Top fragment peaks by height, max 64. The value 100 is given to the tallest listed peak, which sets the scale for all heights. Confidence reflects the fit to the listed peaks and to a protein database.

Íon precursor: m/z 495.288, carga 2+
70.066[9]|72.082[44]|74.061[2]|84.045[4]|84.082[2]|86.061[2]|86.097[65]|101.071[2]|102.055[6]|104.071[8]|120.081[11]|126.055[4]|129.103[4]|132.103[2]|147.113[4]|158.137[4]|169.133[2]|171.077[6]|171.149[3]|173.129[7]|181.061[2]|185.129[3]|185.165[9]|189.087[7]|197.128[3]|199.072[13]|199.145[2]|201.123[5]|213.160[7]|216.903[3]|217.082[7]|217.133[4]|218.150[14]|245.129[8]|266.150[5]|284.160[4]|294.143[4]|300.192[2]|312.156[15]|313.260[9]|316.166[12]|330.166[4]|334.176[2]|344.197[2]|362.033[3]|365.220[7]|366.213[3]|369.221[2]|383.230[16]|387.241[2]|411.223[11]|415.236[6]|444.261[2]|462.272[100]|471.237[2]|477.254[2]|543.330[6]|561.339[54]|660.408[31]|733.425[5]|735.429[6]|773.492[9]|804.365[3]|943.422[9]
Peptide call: ESLVVPFAK (99%)
Chemical formula: C47H76N10O13; Monoisotopic mass: 988.5593 Da; Bonds covered: 7 of 8; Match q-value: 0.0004; From protein: E3 ISG15--protein ligase HERC5 (HERC5, Q9UII4); Position in protein: 506-514; Taxon: Homo sapiens; Order not shown by the fragments: E1-S2
Matched peaks:
70.066[9] "imm. P"|72.082[44] "imm. V"|74.061[2] "unknown"|84.045[4] "imm. E-H2O"|84.082[2] "imm. K-NH3"|86.061[2] "unknown"|86.097[65] "imm. L/I"|101.071[2] "unknown"|102.055[6] "a(1)"|104.071[8] "unknown"|120.081[11] "imm. F"|126.055[4] "unknown"|129.103[4] "y(1)-H2O"|132.103[2] "unknown"|147.113[4] "y(1)"|158.137[4] "unknown"|169.133[2] "int. VP-CO"|171.077[6] "unknown"|171.149[3] "int. VV-CO"|173.129[7] "unknown"|181.061[2] "unknown"|185.129[3] "unknown"|185.165[9] "int. LV-CO"|189.087[7] "a(2)"|197.128[3] "int. VP"|199.072[13] "b(2)-H2O"|199.145[2] "int. VV"|201.123[5] "y(2)-NH3"|213.160[7] "int. LV"|216.903[3] "unknown"|217.082[7] "b(2)"|217.133[4] "int. PF-CO"|218.150[14] "y(2)"|245.129[8] "int. PF"|266.150[5] "unknown"|284.160[4] "unknown"|294.143[4] "unknown"|300.192[2] "int. SLV"|312.156[15] "b(3)-H2O"|313.260[9] "unknown"|316.166[12] "int. PFA"|330.166[4] "b(3)"|334.176[2] "unknown"|344.197[2] "int. VPF"|362.033[3] "unknown"|365.220[7] "y(3)"|366.213[3] "unknown"|369.221[2] "unknown"|383.230[16] "unknown"|387.241[2] "unknown"|411.223[11] "b(4)-H2O"|415.236[6] "int. VPFA"|444.261[2] "y(4)-H2O"|462.272[100] "y(4)"|471.237[2] "unknown"|477.254[2] "unknown"|543.330[6] "unknown"|561.339[54] "y(5)"|660.408[31] "y(6)"|733.425[5] "unknown"|735.429[6] "unknown"|773.492[9] "y(7)"|804.365[3] "unknown"|943.422[9] "unknown"

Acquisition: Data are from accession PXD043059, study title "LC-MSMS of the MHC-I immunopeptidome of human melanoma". Derived from Homo sapiens. Sample preparation did not include digestion with a protease. The instrument was orbitrap.